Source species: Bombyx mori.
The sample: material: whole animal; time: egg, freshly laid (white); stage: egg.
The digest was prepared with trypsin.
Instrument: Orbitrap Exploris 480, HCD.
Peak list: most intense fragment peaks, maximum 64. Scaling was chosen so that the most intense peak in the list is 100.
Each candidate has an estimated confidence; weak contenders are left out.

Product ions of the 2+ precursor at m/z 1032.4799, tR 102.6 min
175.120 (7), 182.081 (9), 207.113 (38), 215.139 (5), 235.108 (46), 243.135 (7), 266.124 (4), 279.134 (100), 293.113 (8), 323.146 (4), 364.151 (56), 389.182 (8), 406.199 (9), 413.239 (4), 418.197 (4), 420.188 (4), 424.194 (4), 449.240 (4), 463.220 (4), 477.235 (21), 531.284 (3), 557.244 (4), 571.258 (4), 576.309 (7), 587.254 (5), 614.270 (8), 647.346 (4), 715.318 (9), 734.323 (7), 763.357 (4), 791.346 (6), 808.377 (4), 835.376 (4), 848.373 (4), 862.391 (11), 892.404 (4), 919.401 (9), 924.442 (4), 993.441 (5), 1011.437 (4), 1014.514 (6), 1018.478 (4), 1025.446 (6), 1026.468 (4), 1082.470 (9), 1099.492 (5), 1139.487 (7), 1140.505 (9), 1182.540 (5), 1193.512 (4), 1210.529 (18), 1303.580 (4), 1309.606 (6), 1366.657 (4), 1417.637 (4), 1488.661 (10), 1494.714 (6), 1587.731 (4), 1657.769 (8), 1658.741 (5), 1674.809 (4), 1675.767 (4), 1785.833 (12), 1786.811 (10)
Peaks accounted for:
- 182.081: y1
- 207.113: a2
- 215.139: internal EL-CO
- 235.108: b2
- 243.135: internal EL
- 266.124: internal HQ
- 279.134: y2
- 293.113: internal YE
- 323.146: internal GHQ
- 364.151: b3
- 389.182: y3-H2O
- 406.199: internal YEL
- 413.239: internal ELVA
- 420.188: internal QYQ
- 424.194: internal TGHQ
- 449.240: a4
- 477.235: b4
- 576.309: b5
- 647.346: b6
- 835.376: y6
- 892.404: y7
- 924.442: b8
- 993.441: y8
- 1140.505: y9
- 1303.580: y10
- 1366.657: b12
- 1417.637: y11
- 1488.661: y12
- 1494.714: b13
- 1587.731: y13
- 1657.769: b14
- 1785.833: b15
Candidate peptides: {"AYELVANYFTGHQYQPY": "99%"}
Chemical formula: C98H130N22O28
Matched intensity: 69%
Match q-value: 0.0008
Precursor neutral mass: 2062.945 Da
Order taken from the database: A1-Y2